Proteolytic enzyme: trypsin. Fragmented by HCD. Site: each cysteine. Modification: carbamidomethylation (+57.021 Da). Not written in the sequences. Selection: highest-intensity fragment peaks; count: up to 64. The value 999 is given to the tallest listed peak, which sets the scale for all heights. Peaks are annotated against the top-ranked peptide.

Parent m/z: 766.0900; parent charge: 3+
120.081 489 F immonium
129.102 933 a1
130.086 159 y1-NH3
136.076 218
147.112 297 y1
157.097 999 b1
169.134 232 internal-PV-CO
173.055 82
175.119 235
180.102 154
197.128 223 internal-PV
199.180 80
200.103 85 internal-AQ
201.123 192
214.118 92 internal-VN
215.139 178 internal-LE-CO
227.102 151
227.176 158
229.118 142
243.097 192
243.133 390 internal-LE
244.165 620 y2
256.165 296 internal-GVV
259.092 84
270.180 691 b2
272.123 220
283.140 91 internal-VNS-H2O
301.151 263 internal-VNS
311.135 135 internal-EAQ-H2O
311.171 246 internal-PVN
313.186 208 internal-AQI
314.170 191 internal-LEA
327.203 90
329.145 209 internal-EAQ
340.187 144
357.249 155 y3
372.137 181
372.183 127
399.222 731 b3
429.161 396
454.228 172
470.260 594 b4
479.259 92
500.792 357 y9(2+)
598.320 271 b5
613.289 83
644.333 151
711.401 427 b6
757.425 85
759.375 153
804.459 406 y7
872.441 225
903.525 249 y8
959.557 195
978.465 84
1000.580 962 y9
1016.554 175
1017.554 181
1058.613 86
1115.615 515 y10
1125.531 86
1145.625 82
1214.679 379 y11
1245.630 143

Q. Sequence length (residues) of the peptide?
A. Length: 22 residues.

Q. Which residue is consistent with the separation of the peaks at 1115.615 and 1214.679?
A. The interval measures 99.064 and matches valine (V), residue mass 99.068.

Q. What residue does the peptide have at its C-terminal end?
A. Lysine (K)

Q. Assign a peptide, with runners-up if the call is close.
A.
1. [+43.0058]-LLEAQIASGGVVDPVNSVFLPK: very strong

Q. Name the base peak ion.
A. What appears at m/z 157.097 is b1, namely the first residue (L), charge 1+.